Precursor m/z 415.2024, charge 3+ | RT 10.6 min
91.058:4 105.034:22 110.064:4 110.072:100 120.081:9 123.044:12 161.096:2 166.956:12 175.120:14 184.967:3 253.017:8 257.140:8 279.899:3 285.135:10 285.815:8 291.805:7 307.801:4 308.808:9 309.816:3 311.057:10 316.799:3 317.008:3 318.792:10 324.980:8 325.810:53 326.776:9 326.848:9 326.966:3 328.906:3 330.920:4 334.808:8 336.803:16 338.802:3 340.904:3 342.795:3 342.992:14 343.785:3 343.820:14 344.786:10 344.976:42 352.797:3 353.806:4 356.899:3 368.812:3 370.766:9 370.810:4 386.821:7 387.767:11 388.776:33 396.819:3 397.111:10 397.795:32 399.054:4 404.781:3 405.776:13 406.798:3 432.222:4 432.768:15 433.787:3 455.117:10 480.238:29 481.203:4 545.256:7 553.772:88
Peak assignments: 175.120 = y1+, 432.222 = y3+, 480.238 = y7++, 553.772 = y8++, 285.135 = b2+, 545.256 = y8-NH3++, 257.140 = a2+, 110.072 = Imm-H, 120.081 = Imm-F
ID: HFENQRQER (more likely than not, 80%)
Observed mass: 1242.585 Da

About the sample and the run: The study covers Leishmania tarentolae and Trypanosoma cruzi strain CL Brener. Protein cleavage by trypsin. Spectra from Q Exactive.